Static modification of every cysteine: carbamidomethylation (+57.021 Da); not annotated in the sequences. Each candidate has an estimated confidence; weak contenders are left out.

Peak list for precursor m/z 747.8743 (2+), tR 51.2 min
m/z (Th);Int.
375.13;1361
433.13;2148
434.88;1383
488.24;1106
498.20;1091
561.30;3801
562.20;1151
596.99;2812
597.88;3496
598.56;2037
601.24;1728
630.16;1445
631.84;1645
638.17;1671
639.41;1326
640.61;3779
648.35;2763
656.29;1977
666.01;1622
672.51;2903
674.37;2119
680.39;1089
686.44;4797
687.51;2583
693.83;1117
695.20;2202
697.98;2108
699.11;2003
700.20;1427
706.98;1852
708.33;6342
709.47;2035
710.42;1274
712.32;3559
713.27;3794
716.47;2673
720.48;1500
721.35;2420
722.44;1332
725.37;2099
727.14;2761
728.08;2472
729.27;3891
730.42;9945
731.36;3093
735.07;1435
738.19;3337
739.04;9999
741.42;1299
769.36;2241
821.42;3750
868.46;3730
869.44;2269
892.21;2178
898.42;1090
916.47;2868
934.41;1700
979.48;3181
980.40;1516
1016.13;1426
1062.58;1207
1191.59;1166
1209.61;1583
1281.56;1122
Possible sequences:
- TLATESALFQEER - 99%
PTMs: none
Formula: C64H103N17O24
Bonds covered: 7 of 12
Neutral mass: 1493.734 Da
Order taken from the database: T1-A3, T4-E5, S6-A7, E12-R13
Peak annotations: precursor-H2O++ at 739.04, y5+ at 708.33, y4+ at 561.30, y6+ at 821.42, y8+ at 979.48, b9-H2O+ at 916.47, b8-H2O+ at 769.36, y3+ at 433.13, b7+ at 674.37, y5+ iso1 at 709.47, b7-H2O+ at 656.29, b9+ at 934.41, y10+ at 1209.61, y8+ iso1 at 980.40, b10+ at 1062.58, b11+ at 1191.59, y4+ iso1 at 562.20, a5+ at 488.24, b5-H2O+ at 498.20

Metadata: Enzyme: trypsin. Ions fragmented via CID. Expect fragment mass errors of up to 0.5 m/z.